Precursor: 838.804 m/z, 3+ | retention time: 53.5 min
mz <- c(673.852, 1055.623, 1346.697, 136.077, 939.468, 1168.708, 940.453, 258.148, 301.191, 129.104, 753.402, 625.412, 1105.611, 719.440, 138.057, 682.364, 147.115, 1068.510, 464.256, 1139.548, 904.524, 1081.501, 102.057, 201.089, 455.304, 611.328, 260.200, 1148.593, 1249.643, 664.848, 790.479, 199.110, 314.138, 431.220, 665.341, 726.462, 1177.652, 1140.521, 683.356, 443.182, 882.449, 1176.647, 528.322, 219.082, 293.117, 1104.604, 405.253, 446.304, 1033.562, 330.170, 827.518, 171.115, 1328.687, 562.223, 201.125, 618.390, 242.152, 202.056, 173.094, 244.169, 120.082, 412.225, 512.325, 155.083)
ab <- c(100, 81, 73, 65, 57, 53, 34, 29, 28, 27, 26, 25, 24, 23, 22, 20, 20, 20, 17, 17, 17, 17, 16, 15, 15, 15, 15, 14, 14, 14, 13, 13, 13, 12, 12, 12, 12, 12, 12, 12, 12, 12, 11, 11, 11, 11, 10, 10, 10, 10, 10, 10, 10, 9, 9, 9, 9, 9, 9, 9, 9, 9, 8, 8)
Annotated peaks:
ion	m/z
y(1)	147.12
y(2)	260.20
y(4)	446.30
y(6)	618.39
y(7)	719.44
y(8)	790.48
y(9)	904.52
y(10)	1033.56
y(11)	1148.59
y(12)	1249.64
y(13)	1346.70
y(13) 2+	673.85
b(5)	455.30
b(6)	512.33
b(7)	625.41
b(8)	726.46
b(11)	1055.62
b(12)	1168.71
y(1)-H2O	129.10
y(13)-H2O	1328.69
y(13)-H2O 2+	664.85
y(13)-NH3 2+	665.34
b(9)-H2O 2+	405.25
internal-AT-H2O	155.08
internal-LG	171.12
internal-AT	173.09
internal-PT	199.11
internal-ALG	242.15
internal-ASV	258.15
internal-PTD	314.14
internal-TLD	330.17
internal-TTLD	431.22
internal-PTDE	443.18
imm. E	102.06
Proposed peptide: KAAALGITTLDIPTDENATTASVIK, 0.99
Mods: none; Formula: C109H188N28O39; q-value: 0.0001; Precursor neutral mass: 2513.390 Da; Order not fixed by the main ion series: K1-L5, T9-D11, T20-A21, S22-V23

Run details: Experimental condition: material: bacterial cells; medium: meat simulation medium; time: exponential growth phase. Proteolysis was carried out with trypsin. Setup: Q Exactive HF-X, HCD.